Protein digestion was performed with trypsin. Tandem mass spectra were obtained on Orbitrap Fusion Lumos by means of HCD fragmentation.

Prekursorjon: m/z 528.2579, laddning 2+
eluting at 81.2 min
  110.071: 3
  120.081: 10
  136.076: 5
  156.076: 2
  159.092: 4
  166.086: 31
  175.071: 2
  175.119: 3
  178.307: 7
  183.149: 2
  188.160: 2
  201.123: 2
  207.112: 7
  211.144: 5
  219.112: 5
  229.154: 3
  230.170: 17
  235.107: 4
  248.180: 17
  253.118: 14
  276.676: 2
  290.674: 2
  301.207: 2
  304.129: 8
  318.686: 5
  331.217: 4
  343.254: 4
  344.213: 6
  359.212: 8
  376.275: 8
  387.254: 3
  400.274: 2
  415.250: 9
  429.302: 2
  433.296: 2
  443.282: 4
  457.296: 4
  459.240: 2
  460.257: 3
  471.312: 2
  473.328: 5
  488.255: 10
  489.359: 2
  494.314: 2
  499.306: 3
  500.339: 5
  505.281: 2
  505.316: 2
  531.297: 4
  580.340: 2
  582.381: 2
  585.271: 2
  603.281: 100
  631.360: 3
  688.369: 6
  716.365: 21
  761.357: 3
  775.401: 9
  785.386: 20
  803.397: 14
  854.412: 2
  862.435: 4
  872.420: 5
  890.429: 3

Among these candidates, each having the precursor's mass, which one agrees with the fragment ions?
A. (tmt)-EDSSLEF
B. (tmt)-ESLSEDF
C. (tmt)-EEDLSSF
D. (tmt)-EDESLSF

C fits best. Matched b and y ions: 3 for A, 4 for B, 8 for C and 6 for D.

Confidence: confident
Fragment annotation: {"120.081": "Imm-F", "166.086": "y1", "175.071": "int(SS)", "201.123": "int(LS)", "230.170": "whole tag", "235.107": "y2-H2O", "253.118": "y2", "331.217": "a1", "359.212": "b1", "460.257": "a2", "488.255": "b2", "585.271": "b3-H2O", "603.281": "b3", "688.369": "a4", "716.365": "b4", "775.401": "a5", "785.386": "b5-H2O", "803.397": "b5", "862.435": "a6", "872.420": "b6-H2O", "890.429": "b6"}